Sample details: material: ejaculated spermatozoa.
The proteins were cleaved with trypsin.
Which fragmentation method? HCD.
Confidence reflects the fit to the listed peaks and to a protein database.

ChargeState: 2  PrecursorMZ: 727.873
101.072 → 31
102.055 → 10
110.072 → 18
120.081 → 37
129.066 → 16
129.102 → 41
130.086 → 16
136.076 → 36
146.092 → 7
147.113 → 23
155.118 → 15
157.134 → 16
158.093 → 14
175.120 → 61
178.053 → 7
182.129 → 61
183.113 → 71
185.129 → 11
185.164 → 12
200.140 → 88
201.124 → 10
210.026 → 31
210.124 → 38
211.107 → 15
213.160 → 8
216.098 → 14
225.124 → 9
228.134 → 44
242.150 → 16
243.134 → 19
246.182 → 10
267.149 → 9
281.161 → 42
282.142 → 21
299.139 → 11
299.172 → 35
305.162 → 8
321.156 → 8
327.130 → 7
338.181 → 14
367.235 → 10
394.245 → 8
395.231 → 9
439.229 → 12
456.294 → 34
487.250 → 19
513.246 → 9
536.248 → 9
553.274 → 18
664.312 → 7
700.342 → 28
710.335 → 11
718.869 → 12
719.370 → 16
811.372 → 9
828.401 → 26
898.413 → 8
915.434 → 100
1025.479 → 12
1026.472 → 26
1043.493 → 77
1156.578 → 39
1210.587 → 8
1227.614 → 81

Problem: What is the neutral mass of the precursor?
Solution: 1453.731 Da, the result of (m/z minus 1.00728) times 2.

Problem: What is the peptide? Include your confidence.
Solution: QVALQSQFNTYR
Certainty: high

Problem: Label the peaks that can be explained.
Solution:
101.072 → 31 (a1)
102.055 → 10 (?)
110.072 → 18 (?)
120.081 → 37 (imm(F))
129.066 → 16 (?)
129.102 → 41 (?)
130.086 → 16 (?)
136.076 → 36 (imm(Y))
146.092 → 7 (?)
147.113 → 23 (?)
155.118 → 15 (?)
157.134 → 16 (int AL-CO)
158.093 → 14 (y1-NH3)
175.120 → 61 (y1)
178.053 → 7 (?)
182.129 → 61 (?)
183.113 → 71 (?)
185.129 → 11 (int AL)
185.164 → 12 (?)
200.140 → 88 (a2)
201.124 → 10 (?)
210.026 → 31 (?)
210.124 → 38 (b2-H2O)
211.107 → 15 (b2-NH3)
213.160 → 8 (?)
216.098 → 14 (int QS)
225.124 → 9 (?)
228.134 → 44 (b2)
242.150 → 16 (int LQ)
243.134 → 19 (?)
246.182 → 10 (?)
267.149 → 9 (?)
281.161 → 42 (b3-H2O)
282.142 → 21 (b3-NH3)
299.139 → 11 (?)
299.172 → 35 (b3)
305.162 → 8 (?)
321.156 → 8 (y2-NH3)
327.130 → 7 (?)
338.181 → 14 (y2)
367.235 → 10 (?)
394.245 → 8 (b4-H2O)
395.231 → 9 (b4-NH3)
439.229 → 12 (y3)
456.294 → 34 (?)
487.250 → 19 (?)
513.246 → 9 (y8-H2O++)
536.248 → 9 (y4-NH3)
553.274 → 18 (y4)
664.312 → 7 (?)
700.342 → 28 (y5)
710.335 → 11 (?)
718.869 → 12 (parent-H2O++)
719.370 → 16 (parent-H2O++ 13C)
811.372 → 9 (y6-NH3)
828.401 → 26 (y6)
898.413 → 8 (y7-NH3)
915.434 → 100 (y7)
1025.479 → 12 (y8-H2O)
1026.472 → 26 (y8-NH3)
1043.493 → 77 (y8)
1156.578 → 39 (y9)
1210.587 → 8 (y10-NH3)
1227.614 → 81 (y10)

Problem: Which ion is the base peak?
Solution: That's y7 at m/z 915.434, in other words the last 7 residues (SQFNTYR), charge 1+.

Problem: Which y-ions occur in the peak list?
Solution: y1, y2, y3, y4, y5, y6, y7, y8, y9 and y10.